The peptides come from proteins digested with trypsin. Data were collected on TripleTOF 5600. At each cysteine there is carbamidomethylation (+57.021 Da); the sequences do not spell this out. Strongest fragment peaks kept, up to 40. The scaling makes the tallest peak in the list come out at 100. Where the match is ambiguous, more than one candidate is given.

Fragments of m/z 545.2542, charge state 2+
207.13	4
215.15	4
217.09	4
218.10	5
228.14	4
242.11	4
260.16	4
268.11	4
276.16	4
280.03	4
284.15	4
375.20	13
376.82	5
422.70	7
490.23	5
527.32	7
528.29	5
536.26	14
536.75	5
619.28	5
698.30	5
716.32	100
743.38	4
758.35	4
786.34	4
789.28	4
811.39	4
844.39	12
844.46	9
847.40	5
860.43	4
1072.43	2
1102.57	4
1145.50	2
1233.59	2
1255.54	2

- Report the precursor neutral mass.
  With 1.00728 as the proton mass, (m/z − 1.00728) × 2 = 1088.494 Da.

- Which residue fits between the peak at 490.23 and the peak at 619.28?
  Observed 129.05, residue mass 129.04, matched to glutamate (E).

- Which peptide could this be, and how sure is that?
  NMKPEDAER
Reliability: 99%

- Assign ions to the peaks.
  y6: 716.32
y3: 375.20
y7 2+: 422.70
a2: 218.10
y4: 490.23
precursor-NH3 2+: 536.75
y5: 619.28
y6-H2O: 698.30
a7: 758.35
b7: 786.34

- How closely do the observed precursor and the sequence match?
  The m/z calculates to 545.2533, so the error is +1.6 ppm.

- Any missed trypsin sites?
  It has none.

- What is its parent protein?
  Catalase (LOC110486039, A0A8C7U2V0), residues 232 to 240.